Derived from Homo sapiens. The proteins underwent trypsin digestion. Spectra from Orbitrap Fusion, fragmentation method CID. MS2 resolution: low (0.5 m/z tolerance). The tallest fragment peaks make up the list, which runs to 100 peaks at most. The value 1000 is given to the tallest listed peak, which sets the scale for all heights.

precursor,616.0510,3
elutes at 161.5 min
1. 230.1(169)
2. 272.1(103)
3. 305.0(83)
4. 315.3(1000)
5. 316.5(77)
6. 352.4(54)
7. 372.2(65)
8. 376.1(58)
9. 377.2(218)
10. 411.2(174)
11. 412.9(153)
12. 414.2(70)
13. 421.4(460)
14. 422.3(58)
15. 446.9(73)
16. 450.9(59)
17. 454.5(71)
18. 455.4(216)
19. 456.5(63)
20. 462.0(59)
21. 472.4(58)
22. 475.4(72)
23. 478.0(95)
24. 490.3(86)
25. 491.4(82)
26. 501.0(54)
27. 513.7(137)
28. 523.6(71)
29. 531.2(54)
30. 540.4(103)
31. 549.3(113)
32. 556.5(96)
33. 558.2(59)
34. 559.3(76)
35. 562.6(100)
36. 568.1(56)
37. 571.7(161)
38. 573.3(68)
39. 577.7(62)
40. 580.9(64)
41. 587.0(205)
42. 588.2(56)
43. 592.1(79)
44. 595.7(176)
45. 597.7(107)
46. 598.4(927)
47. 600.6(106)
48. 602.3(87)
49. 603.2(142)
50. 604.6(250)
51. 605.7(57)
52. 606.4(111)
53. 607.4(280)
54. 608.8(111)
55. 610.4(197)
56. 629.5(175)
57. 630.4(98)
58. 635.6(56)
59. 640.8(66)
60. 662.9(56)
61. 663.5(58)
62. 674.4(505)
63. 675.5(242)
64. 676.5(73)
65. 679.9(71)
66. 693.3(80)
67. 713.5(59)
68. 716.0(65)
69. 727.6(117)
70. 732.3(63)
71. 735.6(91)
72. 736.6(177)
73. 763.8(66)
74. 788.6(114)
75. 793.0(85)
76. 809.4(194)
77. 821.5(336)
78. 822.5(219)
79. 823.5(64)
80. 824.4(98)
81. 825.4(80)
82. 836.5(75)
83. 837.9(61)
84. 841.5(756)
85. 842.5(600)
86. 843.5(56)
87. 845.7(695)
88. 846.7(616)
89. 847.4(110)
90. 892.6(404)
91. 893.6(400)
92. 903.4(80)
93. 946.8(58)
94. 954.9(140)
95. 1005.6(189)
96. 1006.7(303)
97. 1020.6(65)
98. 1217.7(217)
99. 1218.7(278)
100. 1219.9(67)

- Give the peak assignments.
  [(272.1, "y2"), (629.5, "y3"), (315.3, "y3++"), (841.5, "y5"), (421.4, "y5++"), (478.0, "y6++"), (587.0, "y8++"), (735.6, "y11++"), (377.2, "b1"), (490.3, "b2"), (603.2, "b3"), (674.4, "b4"), (821.5, "b5"), (892.6, "b6"), (1005.6, "b7"), (1217.7, "b9"), (836.5, "b11++"), (472.4, "b2-H2O"), (675.5, "b4 iso1"), (822.5, "b5 iso1")]

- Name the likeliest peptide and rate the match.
  (+229.16)-FILAFAIPDK(+229.16)PR
Estimated probability: 0.99